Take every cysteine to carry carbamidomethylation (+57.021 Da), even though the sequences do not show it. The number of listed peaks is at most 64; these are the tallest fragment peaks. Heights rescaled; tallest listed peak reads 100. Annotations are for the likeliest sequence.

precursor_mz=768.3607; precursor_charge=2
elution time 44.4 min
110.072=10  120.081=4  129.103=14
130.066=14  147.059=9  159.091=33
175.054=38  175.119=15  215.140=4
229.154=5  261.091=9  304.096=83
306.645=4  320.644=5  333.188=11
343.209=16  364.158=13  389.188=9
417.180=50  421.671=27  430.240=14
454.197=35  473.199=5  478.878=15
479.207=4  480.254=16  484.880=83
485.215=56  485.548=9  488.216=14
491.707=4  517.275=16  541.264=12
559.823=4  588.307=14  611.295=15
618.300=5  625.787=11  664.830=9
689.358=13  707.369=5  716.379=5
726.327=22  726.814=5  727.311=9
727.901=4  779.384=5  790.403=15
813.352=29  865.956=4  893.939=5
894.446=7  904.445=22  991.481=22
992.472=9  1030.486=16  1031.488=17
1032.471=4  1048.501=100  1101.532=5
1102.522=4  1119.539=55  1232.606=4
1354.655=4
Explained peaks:
| m/z | ion |
|---|---|
| 175.119 | y1 +R |
| 343.209 | y3 +PA |
| 430.240 | y4 +S |
| 517.275 | y5 +S |
| 588.307 | y6 +A |
| 689.358 | y7 +T |
| 790.403 | y8 +T |
| 904.445 | y9 +N |
| 991.481 | y10 +S |
| 1048.501 | y11 +G |
| 1119.539 | y12 +A |
| 175.054 | b1 +[Carbamyl]-M |
| 304.096 | b2 +E |
| 417.180 | b3 +L |
| 488.216 | b4 +A |
| 1030.486 | y11-H2O |
| 1101.532 | y12-H2O |
| 1102.522 | y12-NH3 |
| 147.059 | a1 |
| 389.188 | a3 |
| 1031.488 | y11-H2O iso1 |
Sequences that fit:
1. [Carbamyl]-MELAGSNTTASSPAR [almost certain]
Modified residues: carbamylation on the N-terminus
Monoisotopic mass: 1534.7046 Da
Explained intensity: 50%
Species: Homo sapiens
Residues the ladder does not order: P13-A14

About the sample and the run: The sample originates from Homo sapiens. Recorded for this sample: strain: U2OS; treatment: untreated; time: 0 h; extract: His10-SUMO-2 conjugate purification (denaturing). The enzyme used for digestion was trypsin. Fragmentation mode: HCD.